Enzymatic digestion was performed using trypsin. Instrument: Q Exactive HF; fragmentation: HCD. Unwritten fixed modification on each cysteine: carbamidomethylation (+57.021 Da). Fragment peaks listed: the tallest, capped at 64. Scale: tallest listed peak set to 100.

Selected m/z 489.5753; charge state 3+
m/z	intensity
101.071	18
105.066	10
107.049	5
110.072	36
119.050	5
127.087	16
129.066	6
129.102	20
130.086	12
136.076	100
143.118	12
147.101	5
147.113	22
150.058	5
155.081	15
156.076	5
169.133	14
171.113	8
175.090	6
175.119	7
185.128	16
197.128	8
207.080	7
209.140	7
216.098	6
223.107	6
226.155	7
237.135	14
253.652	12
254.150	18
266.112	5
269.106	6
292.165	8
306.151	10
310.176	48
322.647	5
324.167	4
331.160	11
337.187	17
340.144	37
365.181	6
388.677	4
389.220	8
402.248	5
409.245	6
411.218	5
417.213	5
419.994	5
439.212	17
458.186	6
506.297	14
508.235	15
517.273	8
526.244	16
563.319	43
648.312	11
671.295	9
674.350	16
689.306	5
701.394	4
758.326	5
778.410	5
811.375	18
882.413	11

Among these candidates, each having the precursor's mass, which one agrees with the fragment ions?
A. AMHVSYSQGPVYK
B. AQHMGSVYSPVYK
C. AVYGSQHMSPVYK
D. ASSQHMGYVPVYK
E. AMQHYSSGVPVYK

Select A (AMHVSYSQGPVYK).

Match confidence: 0.99
Peak labels:
101.071: imm(Q)
110.072: imm(H)
127.087: int(GP-CO)
129.102: y1-H2O
130.086: y1-NH3
136.076: imm(Y)
147.113: y1
155.081: int(GP)
169.133: int(PV-CO)
175.090: a2
197.128: int(PV)
209.140: int(HV-CO)
216.098: int(SQ)
237.135: int(HV)
253.652: y4++
254.150: int(GPV)
269.106: int(MH)
292.165: y2-H2O
310.176: y2
324.167: int(HVS)
340.144: b3
388.677: b7++
409.245: y3
411.218: a4
417.213: int(GPVY)
439.212: b4
506.297: y4
508.235: b5-H2O
526.244: b5
563.319: y5
671.295: b6-H2O
674.350: y6-NH3
689.306: b6
758.326: b7-H2O
778.410: y7